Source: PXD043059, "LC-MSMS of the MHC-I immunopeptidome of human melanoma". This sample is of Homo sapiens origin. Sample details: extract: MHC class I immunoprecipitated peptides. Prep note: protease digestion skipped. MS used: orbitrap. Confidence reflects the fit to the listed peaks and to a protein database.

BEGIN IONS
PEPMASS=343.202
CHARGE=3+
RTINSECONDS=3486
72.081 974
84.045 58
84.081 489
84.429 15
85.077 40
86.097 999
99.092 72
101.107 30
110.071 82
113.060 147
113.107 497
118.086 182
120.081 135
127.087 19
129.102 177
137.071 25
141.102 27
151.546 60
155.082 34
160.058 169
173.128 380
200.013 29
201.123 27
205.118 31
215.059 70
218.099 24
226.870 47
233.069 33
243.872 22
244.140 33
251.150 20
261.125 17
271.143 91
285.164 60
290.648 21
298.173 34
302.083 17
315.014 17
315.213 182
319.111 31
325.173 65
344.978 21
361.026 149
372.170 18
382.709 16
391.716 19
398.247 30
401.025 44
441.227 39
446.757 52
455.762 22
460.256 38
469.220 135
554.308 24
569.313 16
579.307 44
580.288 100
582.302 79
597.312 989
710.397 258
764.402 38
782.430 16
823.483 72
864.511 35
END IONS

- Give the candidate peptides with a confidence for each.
  KPYAHILSV, secure, 98%

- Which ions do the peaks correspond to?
    118.086 y1+
  205.118 y2+
  460.256 b4+
  597.312 b5+
  710.397 b6+
  823.483 b7+
  455.762 b8++
  579.307 b5-H2O+
  580.288 b5-NH3+
  290.648 b5-NH3++
  446.757 b8-H2O++
  101.107 a1+
  173.128 internal LS-CO
  201.123 internal LS
  251.150 internal HI
  261.125 internal PY
  372.170 internal YAH
  469.220 internal PYAH
  582.302 internal PYAHI
  72.081 imm. V
  84.081 imm. K-NH3
  86.097 imm. L/I
  110.071 imm. H

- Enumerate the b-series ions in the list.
  b4, b5, b6, b7 and b8.

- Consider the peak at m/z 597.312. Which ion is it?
  What appears at m/z 597.312 is b5+, namely the first 5 residues (KPYAH), charge 1+.